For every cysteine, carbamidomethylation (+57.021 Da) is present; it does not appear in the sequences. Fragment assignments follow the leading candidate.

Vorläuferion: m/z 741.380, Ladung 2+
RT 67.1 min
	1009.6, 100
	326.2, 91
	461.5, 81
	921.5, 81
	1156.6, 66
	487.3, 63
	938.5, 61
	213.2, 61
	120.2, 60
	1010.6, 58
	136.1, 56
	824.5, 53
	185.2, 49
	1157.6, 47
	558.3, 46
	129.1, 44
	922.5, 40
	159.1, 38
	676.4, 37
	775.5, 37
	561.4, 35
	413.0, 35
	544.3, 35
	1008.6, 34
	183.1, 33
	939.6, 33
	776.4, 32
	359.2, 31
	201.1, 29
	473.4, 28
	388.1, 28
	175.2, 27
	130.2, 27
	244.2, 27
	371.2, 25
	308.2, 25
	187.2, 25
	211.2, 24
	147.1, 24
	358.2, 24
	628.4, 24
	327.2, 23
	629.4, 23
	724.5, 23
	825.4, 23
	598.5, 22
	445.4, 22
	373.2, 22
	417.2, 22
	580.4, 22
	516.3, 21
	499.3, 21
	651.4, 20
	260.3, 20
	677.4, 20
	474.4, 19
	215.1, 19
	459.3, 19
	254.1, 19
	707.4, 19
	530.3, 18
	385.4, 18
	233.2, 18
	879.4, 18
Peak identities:
147.1,y_1
260.3,y_2
359.2,y_3
474.4,y_4
561.4,y_5
676.4,y_6
775.5,y_7
938.5,y_8
1009.6,y_9
1156.6,y_10
213.2,b_2
326.2,b_3
473.4,b_4
544.3,b_5
707.4,b_6
921.5,b_8
1008.6,b_9
129.1,y_1-H2O
308.2,b_3-H2O
185.2,a_2
445.4,a_4
516.3,a_5
120.2,imm F
136.1,imm Y
677.4,y_6 13C
922.5,b_8 13C
939.6,y_8 13C
1010.6,y_9 13C
1157.6,y_10 13C
Sequences that fit:
#1 DPLFAYVDSDVLK, 99%
Monoisotopic mass: 1480.7450 Da
Share of listed intensity explained: 56%
Cleavages seen: 11 of 12
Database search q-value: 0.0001
Source protein: Uridylate-specific endoribonuclease (A0A913YA47)
Position in protein: 53-65
Species: Exaiptasia diaphana
Order taken from the database: D1-P2

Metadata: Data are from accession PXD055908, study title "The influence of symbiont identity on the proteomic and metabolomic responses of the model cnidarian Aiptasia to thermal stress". The sample was obtained from Exaiptasia diaphana. Sample details: material: host tissue fraction (symbionts removed). Proteins were cut into peptides with trypsin. Fragmentation: HCD; instrument: Orbitrap Fusion Lumos. Fragments were measured at unit resolution, so match them within 0.5 m/z.